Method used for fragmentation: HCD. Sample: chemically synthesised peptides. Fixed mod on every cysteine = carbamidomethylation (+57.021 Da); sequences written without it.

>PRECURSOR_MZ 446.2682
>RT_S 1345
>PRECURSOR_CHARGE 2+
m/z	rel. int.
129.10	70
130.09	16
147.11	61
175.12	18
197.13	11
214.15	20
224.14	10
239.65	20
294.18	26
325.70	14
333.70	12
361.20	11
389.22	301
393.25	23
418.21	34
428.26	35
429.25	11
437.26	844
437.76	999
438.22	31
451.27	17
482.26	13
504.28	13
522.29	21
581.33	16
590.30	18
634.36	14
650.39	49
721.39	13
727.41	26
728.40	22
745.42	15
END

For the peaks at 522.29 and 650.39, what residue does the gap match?
Here the gap is 128.10, a match for lysine (K) with its residue mass of 128.09.

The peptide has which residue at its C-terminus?
Lysine, i.e. K.

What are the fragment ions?
- y1, 147.11
- y2, 294.18
- y3, 393.25
- y4, 522.29
- y5, 650.39
- y5++, 325.70
- b6, 745.42
- y1-H2O, 129.10
- y1-NH3, 130.09
- y4-H2O, 504.28
- b2-H2O, 224.14
- b4-NH3, 482.26
- b5-NH3, 581.33
- b6-H2O, 727.41
- b6-NH3, 728.40
- a2, 214.15
- precursor-H2O++, 437.26
- precursor-NH3++, 437.76

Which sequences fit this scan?
QLKEVFK
Match probability: 0.99

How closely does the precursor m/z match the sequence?
Expected m/z 446.2686; deviation -0.8 ppm.

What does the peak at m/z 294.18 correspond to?
The signal at m/z 294.18 corresponds to y2, namely the last 2 residues (FK), charge 1+.

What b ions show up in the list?
b6.